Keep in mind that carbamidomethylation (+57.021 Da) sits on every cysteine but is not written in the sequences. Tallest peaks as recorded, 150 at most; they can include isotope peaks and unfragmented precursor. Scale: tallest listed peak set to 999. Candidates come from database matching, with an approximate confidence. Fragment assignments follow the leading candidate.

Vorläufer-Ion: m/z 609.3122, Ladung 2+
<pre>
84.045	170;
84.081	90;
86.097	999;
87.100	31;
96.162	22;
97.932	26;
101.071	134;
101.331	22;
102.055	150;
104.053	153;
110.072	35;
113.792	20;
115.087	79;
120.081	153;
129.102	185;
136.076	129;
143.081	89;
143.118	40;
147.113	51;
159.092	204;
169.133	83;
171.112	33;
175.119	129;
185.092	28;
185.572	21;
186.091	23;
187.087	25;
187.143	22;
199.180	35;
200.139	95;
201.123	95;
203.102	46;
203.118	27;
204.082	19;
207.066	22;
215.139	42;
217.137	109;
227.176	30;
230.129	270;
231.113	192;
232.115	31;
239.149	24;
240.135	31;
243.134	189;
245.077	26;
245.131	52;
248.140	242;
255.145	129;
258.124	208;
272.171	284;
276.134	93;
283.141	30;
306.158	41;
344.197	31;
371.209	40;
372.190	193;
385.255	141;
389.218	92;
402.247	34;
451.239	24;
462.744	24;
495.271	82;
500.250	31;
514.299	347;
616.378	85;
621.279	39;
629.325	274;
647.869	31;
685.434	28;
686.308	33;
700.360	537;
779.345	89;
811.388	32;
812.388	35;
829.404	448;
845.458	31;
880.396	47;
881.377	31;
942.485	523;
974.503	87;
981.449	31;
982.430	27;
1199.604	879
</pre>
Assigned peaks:
mz,ion
175.119,y1
272.171,y2
385.255,y3
514.299,y4
629.325,y5
700.360,y6
829.404,y7
942.485,y8
276.134,b2
389.218,b3
255.145,y2-NH3
306.158,y5-H2O++
811.388,y7-H2O
462.744,y8-H2O++
258.124,b2-H2O
371.209,b3-H2O
372.190,b3-NH3
500.250,b4-H2O
686.308,b6-H2O
101.071,a1
248.140,a2
215.139,LE-CO internal
243.134,LE internal
245.077,DE internal
84.045,imm. E-H2O
86.097,imm. L/I
102.055,imm. E
120.081,imm. F
87.100,imm. L/I M+1
Top candidate: QFLEADELPR
Match probability: 99%
Elemental formula: C54H84N14O18
Calculated mass: 1216.6088 Da
Mass error: +0.9 ppm
Explained intensity: 58%
Bonds covered: 8 of 9
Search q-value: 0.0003
Protein match: Sorting nexin-2 (NEMVEDRAFT_v1g134716, A7SW17)
Position in protein: 132-141
Taxon: Nematostella vectensis
Stretches of unproven order: Q1-F2

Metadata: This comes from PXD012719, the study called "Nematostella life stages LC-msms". Origin (species): Nematostella vectensis. Proteins were digested with trypsin. The instrument in this experiment was Q Exactive. Processing: isotope clusters collapsed and converted to charge 1; other peaks left as measured.